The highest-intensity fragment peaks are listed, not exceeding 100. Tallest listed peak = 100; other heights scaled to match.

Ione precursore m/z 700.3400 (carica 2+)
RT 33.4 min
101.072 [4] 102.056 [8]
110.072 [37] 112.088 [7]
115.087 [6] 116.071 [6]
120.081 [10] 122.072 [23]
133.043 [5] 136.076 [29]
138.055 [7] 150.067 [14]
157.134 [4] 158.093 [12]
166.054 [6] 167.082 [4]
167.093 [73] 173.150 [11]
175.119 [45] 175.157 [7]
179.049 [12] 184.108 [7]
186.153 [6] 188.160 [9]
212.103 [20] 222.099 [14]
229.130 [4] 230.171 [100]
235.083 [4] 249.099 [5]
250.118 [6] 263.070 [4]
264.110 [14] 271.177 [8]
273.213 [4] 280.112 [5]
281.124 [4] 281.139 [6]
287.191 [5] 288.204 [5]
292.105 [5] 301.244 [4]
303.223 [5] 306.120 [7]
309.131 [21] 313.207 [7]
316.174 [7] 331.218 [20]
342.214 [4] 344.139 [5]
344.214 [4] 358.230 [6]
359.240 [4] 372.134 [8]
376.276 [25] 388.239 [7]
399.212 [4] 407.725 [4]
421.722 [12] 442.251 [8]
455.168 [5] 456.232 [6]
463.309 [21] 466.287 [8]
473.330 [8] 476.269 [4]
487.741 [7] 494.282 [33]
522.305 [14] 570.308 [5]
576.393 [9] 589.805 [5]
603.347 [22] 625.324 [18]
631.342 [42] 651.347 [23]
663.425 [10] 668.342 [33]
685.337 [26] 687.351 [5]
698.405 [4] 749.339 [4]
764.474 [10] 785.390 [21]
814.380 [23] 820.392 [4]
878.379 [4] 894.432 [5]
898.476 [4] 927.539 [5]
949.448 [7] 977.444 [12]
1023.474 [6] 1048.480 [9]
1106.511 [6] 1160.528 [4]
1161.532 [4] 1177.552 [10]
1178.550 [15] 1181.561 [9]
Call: [TMT6plex]-M[Oxidation]EQDEYALR - fairly high
Modified residues: a TMT 6/10/11-plex tag on the N-terminus and oxidation on M1; Molecular formula: C56[13C]4H95N14[15N]O21S; Error: +0.2 ppm; Matched intensity: 33%; Cleavages seen: 7 of 8; Source protein: Trifunctional enzyme subunit beta, mitochondrial (Hadhb, Q99JY0); Position in protein: 240-248; Measured neutral mass: 1398.665 Da; Residues whose order the peaks leave open: Q3-D4
Fragment assignments: 101.072 [immonium Q]; 102.056 [immonium E]; 112.088 [immonium R-NH3]; 136.076 [immonium Y]; 158.093 [y1-NH3]; 175.119 [y1]; 230.171 [whole tag]; 271.177 [y2-NH3]; 288.204 [y2]; 342.214 [y3-NH3]; 359.240 [y3]; 442.251 [b2-CH4SO]; 522.305 [y4]; 570.308 [b3-CH4SO]; 651.347 [y5]; 668.342 [prec-CH4SO 2+]; 685.337 [b4-CH4SO]; 749.339 [b4]; 814.380 [b5-CH4SO]; 878.379 [b5]; 894.432 [y7]; 977.444 [b6-CH4SO]; 1023.474 [y8]; 1048.480 [b7-CH4SO]

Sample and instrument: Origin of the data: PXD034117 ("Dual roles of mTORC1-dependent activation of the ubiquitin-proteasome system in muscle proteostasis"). Sample species: Mus musculus. Sample conditions: material: skeletal muscle. The sample was digested using trypsin. Mass spectrometer: Q Exactive HF.